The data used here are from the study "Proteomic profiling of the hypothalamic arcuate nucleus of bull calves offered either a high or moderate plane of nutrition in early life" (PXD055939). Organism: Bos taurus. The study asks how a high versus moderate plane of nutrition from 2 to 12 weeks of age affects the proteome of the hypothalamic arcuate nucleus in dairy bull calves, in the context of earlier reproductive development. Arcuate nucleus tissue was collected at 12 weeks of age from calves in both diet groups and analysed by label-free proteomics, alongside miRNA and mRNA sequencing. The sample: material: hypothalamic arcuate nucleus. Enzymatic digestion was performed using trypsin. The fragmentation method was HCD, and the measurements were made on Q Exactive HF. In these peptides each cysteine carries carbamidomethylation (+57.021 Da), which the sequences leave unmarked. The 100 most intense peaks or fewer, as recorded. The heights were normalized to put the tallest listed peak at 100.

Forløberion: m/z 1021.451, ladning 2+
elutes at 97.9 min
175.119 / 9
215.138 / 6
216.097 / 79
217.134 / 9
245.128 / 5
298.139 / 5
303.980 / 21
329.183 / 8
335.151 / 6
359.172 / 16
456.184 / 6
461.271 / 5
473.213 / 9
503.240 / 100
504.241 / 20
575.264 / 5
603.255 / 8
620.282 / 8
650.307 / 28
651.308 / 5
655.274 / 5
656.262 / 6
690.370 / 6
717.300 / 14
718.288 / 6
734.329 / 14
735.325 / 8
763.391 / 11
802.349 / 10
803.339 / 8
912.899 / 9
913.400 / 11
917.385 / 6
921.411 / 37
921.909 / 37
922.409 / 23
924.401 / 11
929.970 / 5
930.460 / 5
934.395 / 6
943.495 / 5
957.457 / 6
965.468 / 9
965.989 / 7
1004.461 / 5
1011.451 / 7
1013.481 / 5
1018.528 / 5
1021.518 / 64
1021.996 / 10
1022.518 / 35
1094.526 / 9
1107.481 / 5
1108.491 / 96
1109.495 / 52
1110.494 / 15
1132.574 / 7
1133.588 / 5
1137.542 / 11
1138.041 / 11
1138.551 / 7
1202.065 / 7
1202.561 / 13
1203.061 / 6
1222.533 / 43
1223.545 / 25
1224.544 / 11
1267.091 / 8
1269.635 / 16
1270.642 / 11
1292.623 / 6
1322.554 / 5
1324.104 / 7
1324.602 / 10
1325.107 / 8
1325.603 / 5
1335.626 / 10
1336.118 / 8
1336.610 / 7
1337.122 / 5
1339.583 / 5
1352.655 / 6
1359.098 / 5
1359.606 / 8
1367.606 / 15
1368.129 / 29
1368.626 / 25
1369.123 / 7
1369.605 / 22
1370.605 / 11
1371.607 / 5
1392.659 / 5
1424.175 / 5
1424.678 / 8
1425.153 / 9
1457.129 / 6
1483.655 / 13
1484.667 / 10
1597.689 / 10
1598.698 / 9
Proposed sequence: no confident match